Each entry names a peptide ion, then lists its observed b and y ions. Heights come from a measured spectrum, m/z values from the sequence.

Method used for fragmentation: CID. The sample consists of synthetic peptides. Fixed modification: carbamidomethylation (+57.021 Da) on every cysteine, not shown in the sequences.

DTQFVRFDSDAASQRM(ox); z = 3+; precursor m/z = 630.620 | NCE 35
1353.607=1 (b(12)),1282.570=3 (b(11)),1211.533=4 (b(10)),1096.506=3 (b(9)),
1009.474=6 (b(8)),894.447=3 (b(7)),887.912=3 (y(15) 2+),881.378=6 (y(8)),
862.903=48 (b(15) 2+),837.389=24 (y(14) 2+),794.346=7 (y(7)),784.852=14 (b(14) 2+),
773.359=27 (y(13) 2+),747.378=7 (b(6)),720.823=34 (b(13) 2+),699.825=25 (y(12) 2+),
679.319=16 (y(6)),677.307=64 (b(12) 2+),650.291=17 (y(11) 2+),641.789=37 (b(11) 2+),
608.282=60 (y(5)),606.270=16 (b(10) 2+),591.277=17 (b(5)),572.240=5 (y(10) 2+),
548.757=6 (b(9) 2+),537.245=100 (y(4)),505.241=7 (b(8) 2+),498.706=3 (y(9) 2+),
492.209=9 (b(4)),450.213=24 (y(3)),441.193=4 (y(8) 2+),397.677=3 (y(7) 2+),
374.193=2 (b(6) 2+),345.140=5 (b(3)),340.163=4 (y(6) 2+),322.154=11 (y(2)),
304.645=7 (y(5) 2+),269.126=3 (y(4) 2+),217.082=2 (b(2))

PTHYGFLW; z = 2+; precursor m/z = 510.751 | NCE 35
816.404=100 (b(7)),703.320=27 (b(6)),685.334=8 (y(5)),556.251=3 (b(5)),
522.271=3 (y(4)),499.230=10 (b(4)),465.250=7 (y(3)),462.224=3 (y(7) 2+),
411.700=2 (y(6) 2+),408.706=13 (b(7) 2+),352.164=2 (b(6) 2+),336.167=4 (b(3)),
318.181=29 (y(2)),205.097=45 (y(1))

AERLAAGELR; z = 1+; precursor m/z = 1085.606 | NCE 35
1014.569=4 (y(9)),911.495=100 (b(9)),885.526=79 (y(8)),798.410=87 (b(8)),
729.425=50 (y(7)),669.368=24 (b(7)),616.341=5 (y(6)),612.346=5 (b(6)),
545.304=1 (y(5)),541.309=4 (b(5)),470.272=2 (b(4)),357.188=1 (b(3))

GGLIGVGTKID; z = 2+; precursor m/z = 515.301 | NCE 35
896.556=32 (b(10)),802.467=8 (y(8)),783.472=67 (b(9)),689.383=64 (y(7)),
655.377=12 (b(8)),632.361=19 (y(6)),554.330=6 (b(7)),533.293=56 (y(5)),
497.308=87 (b(6)),486.790=10 (y(10) 2+),476.271=14 (y(4)),458.279=9 (y(9) 2+),
448.782=100 (b(10) 2+),401.737=8 (y(8) 2+),398.240=10 (b(5)),392.240=45 (b(9) 2+),
375.224=11 (y(3)),341.218=20 (b(4)),247.129=14 (y(2)),228.134=14 (b(3))

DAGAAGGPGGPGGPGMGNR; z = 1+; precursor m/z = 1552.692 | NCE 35
1437.665=100 (y(18)),1366.628=5 (y(17)),1309.607=2 (y(16)),1238.569=2 (y(15)),
1167.532=3 (y(14)),1110.511=3 (y(13)),1053.489=4 (y(12)),899.415=2 (y(10)),
842.394=2 (y(9)),688.320=1 (y(7)),631.298=1 (y(6))

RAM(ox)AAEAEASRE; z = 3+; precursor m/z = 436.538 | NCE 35
846.377=3 (b(8)),791.353=7 (y(7)),717.335=12 (b(7)),662.310=12 (y(6)),
646.298=34 (b(6)),591.273=34 (y(5)),580.777=50 (b(11) 2+),576.253=7 (y(11) 2+),
540.735=2 (y(10) 2+),517.255=15 (b(5)),502.727=24 (b(10) 2+),467.217=4 (y(9) 2+),
462.231=62 (y(4)),459.211=47 (b(9) 2+),446.218=10 (b(4)),431.699=5 (y(8) 2+),
423.692=100 (b(8) 2+),396.180=10 (y(7) 2+),391.194=41 (y(3)),375.181=5 (b(3)),
359.171=48 (b(7) 2+),331.659=25 (y(6) 2+),323.652=23 (b(6) 2+),304.162=9 (y(2)),
296.140=6 (y(5) 2+),259.131=15 (b(5) 2+),231.619=2 (y(4) 2+),223.613=2 (b(4) 2+),
148.060=8 (y(1))

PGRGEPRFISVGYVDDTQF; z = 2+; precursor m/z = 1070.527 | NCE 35
1043.468=1 (y(9)),1022.000=3 (y(18) 2+),1010.553=1 (b(9)),993.489=3 (y(17) 2+),
987.987=10 (b(18) 2+),944.400=1 (y(8)),923.958=2 (b(17) 2+),915.439=2 (y(16) 2+),
873.434=100 (b(16) 2+),815.920=68 (b(15) 2+),758.407=3 (b(14) 2+),708.873=3 (b(13) 2+)

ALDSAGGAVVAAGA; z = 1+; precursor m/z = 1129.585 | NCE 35
1058.548=9 (y(13)),1040.537=76 (b(13)),983.516=100 (b(12)),945.464=2 (y(12)),
912.479=66 (b(11)),841.441=51 (b(10)),743.405=2 (y(10)),742.373=30 (b(9)),
672.367=2 (y(9)),643.305=8 (b(8)),615.346=1 (y(8)),572.267=2 (b(7)),
558.325=2 (y(7)),487.287=2 (y(6))

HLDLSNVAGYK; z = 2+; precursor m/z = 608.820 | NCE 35
1079.573=26 (y(10)),1070.526=6 (b(10)),966.489=100 (y(9)),907.463=9 (b(9)),
851.462=22 (y(8)),850.442=6 (b(8)),779.405=5 (b(7)),738.378=16 (y(7)),
680.336=2 (b(6)),651.346=4 (y(6)),566.293=2 (b(5)),537.303=2 (y(5)),
479.261=6 (b(4)),438.235=6 (y(4)),390.206=1 (b(7) 2+),367.198=7 (y(3)),
366.177=7 (b(3)),310.176=2 (y(2)),251.150=33 (b(2))

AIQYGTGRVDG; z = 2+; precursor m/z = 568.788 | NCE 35
952.448=24 (y(9)),946.510=16 (b(9)),847.442=6 (b(8)),824.390=24 (y(8)),
691.341=1 (b(7)),661.326=18 (y(7)),634.320=5 (b(6)),604.305=23 (y(6)),
533.272=14 (b(5)),531.272=100 (b(10) 2+),503.257=10 (y(5)),476.250=29 (b(4)),
473.759=40 (b(9) 2+),446.236=3 (y(4)),424.225=7 (b(8) 2+),313.187=11 (b(3)),
290.135=2 (y(3)),191.066=5 (y(2)),185.128=6 (b(2))

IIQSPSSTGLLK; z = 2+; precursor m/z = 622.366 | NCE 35
1097.620=7 (b(11)),1017.557=71 (y(10)),984.536=5 (b(10)),889.499=100 (y(9)),
871.452=2 (b(9)),814.430=2 (b(8)),802.467=88 (y(8)),705.414=4 (y(7)),
565.824=15 (y(11) 2+),539.319=1 (b(5)),531.350=4 (y(5)),509.282=96 (y(10) 2+),
442.266=24 (b(4)),430.302=5 (y(4)),401.737=18 (y(8) 2+),355.234=33 (b(3)),
260.197=4 (y(2)),227.175=21 (b(2))

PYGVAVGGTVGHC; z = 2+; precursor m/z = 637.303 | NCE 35
1176.547=5 (y(12)),1095.558=10 (b(12)),1013.483=46 (y(11)),958.499=3 (b(11)),
956.462=6 (y(10)),901.478=5 (b(10)),857.393=75 (y(9)),802.409=4 (b(9)),
786.356=53 (y(8)),701.362=4 (b(8)),687.288=100 (y(7)),644.340=3 (b(7)),
630.266=8 (y(6)),588.777=18 (y(12) 2+),587.319=53 (b(6)),573.245=7 (y(5)),
548.283=26 (b(12) 2+),507.245=3 (y(11) 2+),488.250=32 (b(5)),472.197=6 (y(4)),
417.213=28 (b(4)),373.129=9 (y(3)),318.145=17 (b(3)),316.107=4 (y(2)),
261.123=13 (b(2))

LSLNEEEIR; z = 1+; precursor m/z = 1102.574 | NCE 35
989.490=12 (y(8)),928.462=11 (b(8)),902.458=36 (y(7)),815.378=11 (b(7)),
789.374=21 (y(6)),686.336=2 (b(6)),675.331=23 (y(5)),557.293=11 (b(5)),
546.288=100 (y(4)),428.250=3 (b(4)),417.246=40 (y(3))

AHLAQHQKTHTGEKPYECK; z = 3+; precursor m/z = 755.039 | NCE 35
1439.714=4 (b(13)),1248.568=19 (y(10)),1152.602=2 (b(10)),1111.509=6 (y(9)),
1096.537=2 (y(18) 2+),1059.003=6 (b(18) 2+),1028.007=67 (y(17) 2+),1015.543=5 (b(9)),
1010.461=22 (y(8)),978.987=30 (b(17) 2+),971.465=100 (y(16) 2+),953.440=16 (y(7)),
935.947=5 (y(15) 2+),914.495=14 (b(8)),871.918=19 (y(14) 2+),832.934=3 (b(15) 2+),
824.397=10 (y(6)),803.388=3 (y(13) 2+),786.401=2 (b(7)),784.408=16 (b(14) 2+),
739.359=33 (y(12) 2+),720.361=23 (b(13) 2+),696.302=42 (y(5)),675.311=14 (y(11) 2+),
658.342=18 (b(6)),655.839=5 (b(12) 2+),627.329=26 (b(11) 2+),624.788=6 (y(10) 2+),
599.249=4 (y(4)),576.805=28 (b(10) 2+),521.283=7 (b(5)),508.275=2 (b(9) 2+),
436.186=7 (y(3)),393.704=1 (b(7) 2+),393.224=5 (b(4)),322.187=13 (b(3)),
307.143=12 (y(2))